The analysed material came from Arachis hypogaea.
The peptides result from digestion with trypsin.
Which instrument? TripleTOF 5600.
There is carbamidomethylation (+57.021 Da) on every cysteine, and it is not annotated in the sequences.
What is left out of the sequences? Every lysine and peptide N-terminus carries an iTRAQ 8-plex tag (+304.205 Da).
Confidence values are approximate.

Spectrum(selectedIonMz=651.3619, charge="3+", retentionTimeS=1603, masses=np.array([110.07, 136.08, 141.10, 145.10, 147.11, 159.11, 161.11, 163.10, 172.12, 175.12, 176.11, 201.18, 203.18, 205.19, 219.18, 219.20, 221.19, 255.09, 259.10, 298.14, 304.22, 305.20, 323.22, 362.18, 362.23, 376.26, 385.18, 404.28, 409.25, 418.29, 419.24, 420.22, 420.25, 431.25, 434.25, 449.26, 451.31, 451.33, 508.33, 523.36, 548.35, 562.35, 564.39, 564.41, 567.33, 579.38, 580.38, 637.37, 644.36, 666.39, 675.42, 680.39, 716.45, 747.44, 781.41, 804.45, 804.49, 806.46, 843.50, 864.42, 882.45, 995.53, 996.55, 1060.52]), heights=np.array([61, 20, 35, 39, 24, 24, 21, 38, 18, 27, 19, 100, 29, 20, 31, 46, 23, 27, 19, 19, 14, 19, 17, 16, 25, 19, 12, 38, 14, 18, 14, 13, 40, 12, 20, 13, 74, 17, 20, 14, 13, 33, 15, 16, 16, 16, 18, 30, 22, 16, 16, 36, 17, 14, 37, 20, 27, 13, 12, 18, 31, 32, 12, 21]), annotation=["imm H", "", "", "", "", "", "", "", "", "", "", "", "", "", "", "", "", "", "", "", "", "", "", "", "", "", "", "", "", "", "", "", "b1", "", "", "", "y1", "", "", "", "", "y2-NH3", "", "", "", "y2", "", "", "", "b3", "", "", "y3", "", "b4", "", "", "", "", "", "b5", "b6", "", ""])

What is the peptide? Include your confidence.
DFVDTLLQHQK (99%)

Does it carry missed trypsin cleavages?
Missed cleavages: none.